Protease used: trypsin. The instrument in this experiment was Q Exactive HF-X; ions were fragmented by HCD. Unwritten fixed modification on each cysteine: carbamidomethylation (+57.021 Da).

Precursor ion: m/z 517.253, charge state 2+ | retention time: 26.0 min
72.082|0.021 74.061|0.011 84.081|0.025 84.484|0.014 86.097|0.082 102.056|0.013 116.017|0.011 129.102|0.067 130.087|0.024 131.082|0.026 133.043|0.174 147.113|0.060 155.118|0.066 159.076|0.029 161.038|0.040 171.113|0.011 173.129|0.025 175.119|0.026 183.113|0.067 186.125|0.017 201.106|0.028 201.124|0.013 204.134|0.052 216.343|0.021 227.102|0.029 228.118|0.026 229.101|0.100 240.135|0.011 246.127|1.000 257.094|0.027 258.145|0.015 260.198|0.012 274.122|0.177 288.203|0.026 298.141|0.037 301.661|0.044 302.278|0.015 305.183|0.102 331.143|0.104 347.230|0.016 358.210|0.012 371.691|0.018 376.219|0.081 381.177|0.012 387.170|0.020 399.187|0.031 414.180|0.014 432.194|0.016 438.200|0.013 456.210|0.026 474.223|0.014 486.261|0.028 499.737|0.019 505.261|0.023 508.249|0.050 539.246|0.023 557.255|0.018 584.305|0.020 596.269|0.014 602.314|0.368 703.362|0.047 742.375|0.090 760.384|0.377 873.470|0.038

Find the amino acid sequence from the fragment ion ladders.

From precursor m/z 517.253 and charge 2+, the neutral mass comes to 1032.491 Da.

Start at 19.018 (water plus a proton) and follow the y series from the C-terminus:
y1 147.113: +128.095 = K
y2 204.134: +57.021 = G
y3 305.183: +101.049 = T
y4 376.219: +71.036 = A
y5 505.261: +129.042 = E
y6 602.314: +97.053 = P
y7 703.362: +101.048 = T
y8 760.384: +57.022 = G
y9 873.470: +113.086 = L/I
Final y -> MH+: 160.03 = C(+57.02)

b ladder (N-terminus first), start = proton (1.007):
b2 274.122: +273.115 = possibly C(+57.02) + L/I, or S + W
b3 331.143: +57.021 = G
b4 432.194: +101.051 = T

The peptide that matches is CLGTPEATGK, with a calculated mass of 1032.491 Da. The steps do not tell L from I, so the letters chosen there are not shown by the ladders.

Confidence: confident
Peak assignments:
- y1, 147.113
- y2, 204.134
- y3, 305.183
- y4, 376.219
- y5, 505.261
- y6, 602.314
- y6^2+, 301.661
- y7, 703.362
- y8, 760.384
- y9, 873.470
- b2, 274.122
- b3, 331.143
- b4, 432.194
- y1-H2O, 129.102
- y1-NH3, 130.087
- y2-H2O, 186.125
- y4-H2O, 358.210
- y6-H2O, 584.305
- y8-H2O, 742.375
- y8-H2O^2+, 371.691
- b4-H2O, 414.180
- a1, 133.043
- a2, 246.127
- parent-H2O^2+, 508.249
- int(GT-CO), 131.082
- int(GT), 159.076
- int(LG), 171.113
- int(PE), 227.102
- int(PEA), 298.141
- int(TPEA), 399.187
- int(PEATG), 456.210
- immonium T, 74.061
- immonium K-NH3, 84.081
- immonium L/I, 86.097
- immonium E, 102.056